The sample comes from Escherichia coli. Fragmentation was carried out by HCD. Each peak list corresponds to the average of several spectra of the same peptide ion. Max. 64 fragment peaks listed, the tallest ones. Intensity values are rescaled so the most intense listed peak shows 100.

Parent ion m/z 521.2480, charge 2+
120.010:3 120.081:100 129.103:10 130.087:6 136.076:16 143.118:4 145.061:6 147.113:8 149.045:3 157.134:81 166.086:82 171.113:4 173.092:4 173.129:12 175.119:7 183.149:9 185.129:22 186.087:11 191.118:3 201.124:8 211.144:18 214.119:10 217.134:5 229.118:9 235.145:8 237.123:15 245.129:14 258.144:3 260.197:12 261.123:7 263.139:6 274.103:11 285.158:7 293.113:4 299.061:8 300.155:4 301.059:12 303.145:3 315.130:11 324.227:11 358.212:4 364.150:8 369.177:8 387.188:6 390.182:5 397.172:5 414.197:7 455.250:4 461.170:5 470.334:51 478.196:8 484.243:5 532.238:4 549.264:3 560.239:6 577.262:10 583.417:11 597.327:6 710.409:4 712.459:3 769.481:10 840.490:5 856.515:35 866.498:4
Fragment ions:
- 166.09: y1
- 237.12: y2
- 214.12: b2
- 285.16: b3
- 414.20: b4
- 577.26: b5
- 397.17: b4-NH3
- 560.24: b5-NH3
- 549.26: a5
- 300.16: int VEA
- 315.13: int NAE
- 364.15: int AEY
- 478.20: int NAEY
- 120.08: immonium F
- 136.08: immonium Y
Shortlist:
1) VNAEYVEAF (prob. 99%)
PTMs: none
Chemical formula: C48H68N10O16
Matched intensity: 37%
Protein: ATP synthase subunit alpha (atpA, P0ABB0)
Protein positions: 304-312
Protein's organism: Escherichia coli
Stretches of unproven order: V1-N2, V6-E7